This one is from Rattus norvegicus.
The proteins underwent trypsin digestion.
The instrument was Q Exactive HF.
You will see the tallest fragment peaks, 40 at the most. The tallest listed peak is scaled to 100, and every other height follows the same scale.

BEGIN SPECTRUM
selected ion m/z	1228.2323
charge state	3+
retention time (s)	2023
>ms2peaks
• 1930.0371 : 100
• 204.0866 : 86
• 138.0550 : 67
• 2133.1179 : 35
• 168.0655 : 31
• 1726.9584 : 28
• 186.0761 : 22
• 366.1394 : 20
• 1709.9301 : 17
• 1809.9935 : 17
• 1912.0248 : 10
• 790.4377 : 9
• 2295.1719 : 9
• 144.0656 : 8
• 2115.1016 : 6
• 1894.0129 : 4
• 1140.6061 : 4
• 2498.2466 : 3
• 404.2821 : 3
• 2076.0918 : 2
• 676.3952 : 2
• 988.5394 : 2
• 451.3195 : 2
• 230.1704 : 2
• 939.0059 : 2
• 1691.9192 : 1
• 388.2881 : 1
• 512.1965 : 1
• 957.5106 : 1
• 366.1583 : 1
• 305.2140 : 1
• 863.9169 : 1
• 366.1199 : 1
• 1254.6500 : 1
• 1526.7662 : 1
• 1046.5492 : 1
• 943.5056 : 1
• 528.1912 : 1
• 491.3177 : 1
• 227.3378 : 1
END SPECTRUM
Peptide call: (+304.21)-VSGQNPTSSNK(+304.21), glycosylated (about 1956 Da of glycan, composition uncertain), probable, 90%
Neutral mass: 3681.675 Da
Peaks accounted for:
- ox HexNAc fragment, 138.0550
- ox HexNAc fragment, 144.0656
- ox HexNAc-2H2O, 168.0655
- ox HexNAc-H2O, 186.0761
- ox HexNAc, 204.0866
- whole tag, 305.2140
- ox HexHexNAc, 366.1394
- b1, 404.2821
- y1, 451.3195
- b2, 491.3177
- ox HexHexNAcFuc, 512.1965
- ox Hex2HexNAc, 528.1912
- b4, 676.3952
- b5, 790.4377
- b7, 988.5394
- Y0, 1726.9584
- Y1, 1930.0371
- Y1+Fuc, 2076.0918
- Y2, 2133.1179
- Y3, 2295.1719